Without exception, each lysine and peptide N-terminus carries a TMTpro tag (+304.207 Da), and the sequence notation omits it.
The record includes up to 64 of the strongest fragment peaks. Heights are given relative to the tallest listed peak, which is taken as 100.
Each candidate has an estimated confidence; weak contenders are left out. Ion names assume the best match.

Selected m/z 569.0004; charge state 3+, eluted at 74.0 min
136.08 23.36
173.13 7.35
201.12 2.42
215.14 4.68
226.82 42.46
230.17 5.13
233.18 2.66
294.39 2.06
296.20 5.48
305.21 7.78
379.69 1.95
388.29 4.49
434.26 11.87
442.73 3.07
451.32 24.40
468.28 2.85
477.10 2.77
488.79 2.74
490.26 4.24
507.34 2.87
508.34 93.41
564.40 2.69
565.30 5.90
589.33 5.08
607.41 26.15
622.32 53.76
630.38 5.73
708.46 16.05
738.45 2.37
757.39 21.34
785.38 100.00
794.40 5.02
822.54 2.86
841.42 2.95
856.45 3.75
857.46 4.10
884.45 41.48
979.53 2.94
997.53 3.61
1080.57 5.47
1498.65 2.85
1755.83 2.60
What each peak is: 451.32 (y1 +K); 508.34 (y2 +G); 607.41 (y3 +V); 708.46 (y4 +T); 434.26 (b1 +E); 565.30 (b2 +M); 622.32 (b3 +G); 785.38 (b4 +Y); 884.45 (b5 +V); 997.53 (b6 +L); 1080.57 (b7-H2O); 757.39 (a4); 856.45 (a5); 173.13 (int(TV-CO)); 201.12 (int(TV)); 215.14 (int(LT)); 136.08 (immonium Y); 305.21 (cleaved tag); 857.46 (a5 isotope)
Top candidate: EMGYVLTVGK
Chance of being right: 0.99
Error: +1.0 ppm
Matched intensity: 79%
Cleavages seen: 9 of 9
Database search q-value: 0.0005
Protein: TolR protein (tolR, Q6MPL3)
Measured neutral mass: 1703.979 Da
Stretches of unproven order: none

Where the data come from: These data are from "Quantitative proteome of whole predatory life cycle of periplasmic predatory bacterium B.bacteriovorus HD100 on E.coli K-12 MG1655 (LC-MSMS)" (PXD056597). The sample was prepared from Bdellovibrio bacteriovorus HD100. The peptides come from proteins digested with trypsin. Acquisition was done on Orbitrap Fusion Lumos.